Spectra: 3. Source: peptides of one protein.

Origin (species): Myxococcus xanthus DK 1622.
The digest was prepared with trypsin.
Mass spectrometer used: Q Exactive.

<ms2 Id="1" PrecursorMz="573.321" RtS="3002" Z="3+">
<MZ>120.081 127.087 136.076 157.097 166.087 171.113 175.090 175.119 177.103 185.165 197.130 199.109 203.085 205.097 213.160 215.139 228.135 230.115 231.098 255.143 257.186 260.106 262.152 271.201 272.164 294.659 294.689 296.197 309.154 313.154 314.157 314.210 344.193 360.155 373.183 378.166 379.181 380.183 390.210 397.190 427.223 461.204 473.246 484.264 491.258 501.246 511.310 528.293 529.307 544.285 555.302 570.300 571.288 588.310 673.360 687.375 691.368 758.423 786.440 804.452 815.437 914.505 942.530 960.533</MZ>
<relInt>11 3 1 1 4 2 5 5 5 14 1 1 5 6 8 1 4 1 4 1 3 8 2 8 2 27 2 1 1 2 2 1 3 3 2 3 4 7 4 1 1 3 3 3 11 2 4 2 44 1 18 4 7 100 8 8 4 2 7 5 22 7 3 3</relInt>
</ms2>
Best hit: VLTEFTLVGAVPTQSR, probability 0.99
Ions assigned: 120.081 (imm F), 157.097 (VG internal), 171.113 (AV internal), 175.119 (y1), 185.165 (a2), 197.130 (VP internal), 199.109 (PT internal), 213.160 (b2), 215.139 (LT internal), 228.135 (VGA internal), 230.115 (TQ internal), 231.098 (TE internal), 262.152 (y2), 294.659 (y5 2+), 296.197 (b3-H2O), 314.210 (b3), 344.193 (y6 2+), 360.155 (TEF-H2O internal), 373.183 (y3-NH3), 378.166 (TEF internal), 390.210 (y3), 473.246 (y4-H2O), 491.258 (y4), 570.300 (y5-H2O), 571.288 (y5-NH3), 588.310 (y5), 673.360 (b6-H2O), 687.375 (y6), 691.368 (b6), 758.423 (y7), 786.440 (b7-H2O), 804.452 (b7), 815.437 (y8), 914.505 (y9), 942.530 (b9-H2O), 960.533 (b9)

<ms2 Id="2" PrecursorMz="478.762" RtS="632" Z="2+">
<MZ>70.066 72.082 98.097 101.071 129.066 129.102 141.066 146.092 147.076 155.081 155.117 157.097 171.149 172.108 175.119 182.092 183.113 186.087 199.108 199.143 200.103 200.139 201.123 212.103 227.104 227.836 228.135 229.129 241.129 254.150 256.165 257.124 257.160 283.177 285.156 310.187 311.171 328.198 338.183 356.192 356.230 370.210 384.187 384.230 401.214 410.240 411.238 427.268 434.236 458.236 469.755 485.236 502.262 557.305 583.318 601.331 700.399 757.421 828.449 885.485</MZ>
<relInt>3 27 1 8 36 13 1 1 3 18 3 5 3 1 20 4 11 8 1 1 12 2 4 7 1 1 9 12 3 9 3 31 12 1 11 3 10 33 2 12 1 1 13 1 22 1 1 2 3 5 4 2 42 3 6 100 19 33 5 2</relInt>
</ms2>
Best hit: AGAGVVTPER, probability 0.99
Ions assigned: 70.066 (imm P), 72.082 (imm V), 101.071 (a2), 129.066 (b2), 129.102 (GV-CO internal), 157.097 (GV internal), 171.149 (VV-CO internal), 172.108 (a3), 175.119 (y1), 182.092 (b3-H2O), 183.113 (VT-H2O internal), 186.087 (GAG internal), 199.108 (TP internal), 199.143 (VV internal), 200.103 (b3), 201.123 (VT internal), 227.104 (PE internal), 228.135 (AGV internal), 229.129 (a4), 256.165 (GVV internal), 257.124 (b4), 285.156 (GAGV internal), 328.198 (a5), 338.183 (b5-H2O), 356.192 (b5), 370.210 (y7-H2O 2+), 384.187 (y3-NH3), 401.214 (y3), 434.236 (y9-H2O 2+), 469.755 (parent-H2O 2+), 485.236 (y4-NH3), 502.262 (y4), 583.318 (y5-H2O), 601.331 (y5), 700.399 (y6), 757.421 (y7), 885.485 (y9)

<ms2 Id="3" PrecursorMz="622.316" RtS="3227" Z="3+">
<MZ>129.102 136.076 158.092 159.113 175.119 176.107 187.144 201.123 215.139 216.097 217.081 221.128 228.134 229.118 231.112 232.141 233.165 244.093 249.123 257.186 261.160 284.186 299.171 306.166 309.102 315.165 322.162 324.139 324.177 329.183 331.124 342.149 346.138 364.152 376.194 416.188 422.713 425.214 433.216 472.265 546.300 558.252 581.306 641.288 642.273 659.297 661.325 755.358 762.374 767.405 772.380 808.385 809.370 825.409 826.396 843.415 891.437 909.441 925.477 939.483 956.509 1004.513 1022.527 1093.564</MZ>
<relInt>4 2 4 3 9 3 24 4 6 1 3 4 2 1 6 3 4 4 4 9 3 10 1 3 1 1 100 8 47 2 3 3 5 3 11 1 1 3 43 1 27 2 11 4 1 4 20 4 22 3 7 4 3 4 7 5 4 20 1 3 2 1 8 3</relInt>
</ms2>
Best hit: TLNESNLAIFTDIGGSGR, probability 0.99
Ions assigned: 158.092 (y1-NH3), 175.119 (y1), 187.144 (a2), 201.123 (DI-CO internal), 215.139 (b2), 216.097 (NE-CO internal), 217.081 (ES internal), 221.128 (FT-CO internal), 228.134 (LN internal), 229.118 (DI internal), 231.112 (FT-H2O internal), 232.141 (y2), 233.165 (IF-CO internal), 244.093 (NE internal), 249.123 (FT internal), 261.160 (IF internal), 299.171 (NLA internal), 315.165 (SNL internal), 322.162 (y7-H2O 2+), 329.183 (b3), 331.124 (NES internal), 346.138 (FTD-H2O internal), 364.152 (FTD internal), 376.194 (y4), 416.188 (y5-NH3), 433.216 (y5), 546.300 (y6), 641.288 (b6-H2O), 642.273 (b6-NH3), 659.297 (b6), 661.325 (y7), 755.358 (b7-NH3), 762.374 (y8), 772.380 (b7), 825.409 (b8-H2O), 826.396 (b8-NH3), 843.415 (b8), 891.437 (y9-H2O), 909.441 (y9), 939.483 (b9-NH3), 956.509 (b9), 1004.513 (y10-H2O), 1022.527 (y10), 1093.564 (y11)

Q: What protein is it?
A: Uncharacterized protein (MXAN_6116, Q1CZC2).

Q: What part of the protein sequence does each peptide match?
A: TLNESNLAIFTDIGGSGR (196-213), AGAGVVTPER (220-229), VLTEFTLVGAVPTQSR (230-245).

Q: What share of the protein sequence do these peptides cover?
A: Coverage by residue: 44 of 419 (11%).